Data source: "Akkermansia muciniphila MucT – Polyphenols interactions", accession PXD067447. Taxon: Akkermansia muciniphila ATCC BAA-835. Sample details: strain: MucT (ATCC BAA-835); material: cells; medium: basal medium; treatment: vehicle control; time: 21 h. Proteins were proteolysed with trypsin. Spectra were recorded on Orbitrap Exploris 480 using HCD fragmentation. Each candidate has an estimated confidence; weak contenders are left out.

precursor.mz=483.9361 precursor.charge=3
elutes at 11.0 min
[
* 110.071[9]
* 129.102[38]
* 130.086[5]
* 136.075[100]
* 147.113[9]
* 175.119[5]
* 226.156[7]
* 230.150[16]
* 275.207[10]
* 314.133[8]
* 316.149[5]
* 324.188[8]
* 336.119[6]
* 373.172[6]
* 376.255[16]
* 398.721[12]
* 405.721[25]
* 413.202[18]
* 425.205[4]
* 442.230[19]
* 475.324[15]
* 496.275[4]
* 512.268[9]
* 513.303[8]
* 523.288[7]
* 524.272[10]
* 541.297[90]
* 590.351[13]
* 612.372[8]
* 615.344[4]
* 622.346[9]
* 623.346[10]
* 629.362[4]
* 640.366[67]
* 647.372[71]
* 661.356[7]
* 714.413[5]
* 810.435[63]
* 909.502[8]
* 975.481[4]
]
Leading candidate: KPSEVVYGDVTKK (0.99)
Precursor error: -0.7 ppm
Matched intensity: 93%
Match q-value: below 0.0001
Protein match: DNA-directed RNA polymerase subunit beta' (rpoC, B2UQY1)
Position in protein: 569-581
Measured neutral mass: 1448.786 Da
Residues whose order the peaks leave open: S3-E4
Fragment ions: 147.113 y1 | 275.207 y2 | 376.255 y3 | 475.324 y4 | 590.351 y5 | 647.372 y6 | 324.188 y6 2+ | 810.435 y7 | 405.721 y7 2+ | 909.502 y8 | 661.356 y12 2+ | 226.156 b2 | 442.230 b4 | 541.297 b5 | 640.366 b6 | 975.481 b9 | 129.102 y1-H2O | 130.086 y1-NH3 | 629.362 y6-H2O | 496.275 y9-NH3 2+ | 425.205 b4-NH3 | 523.288 b5-H2O | 524.272 b5-NH3 | 513.303 a5 | 612.372 a6 | 230.150 TK internal | 314.133 PSE internal | 316.149 SEV internal | 336.119 YGD internal | 373.172 GDVT internal | 413.202 PSEV internal | 512.268 PSEVV internal | 136.075 immonium Y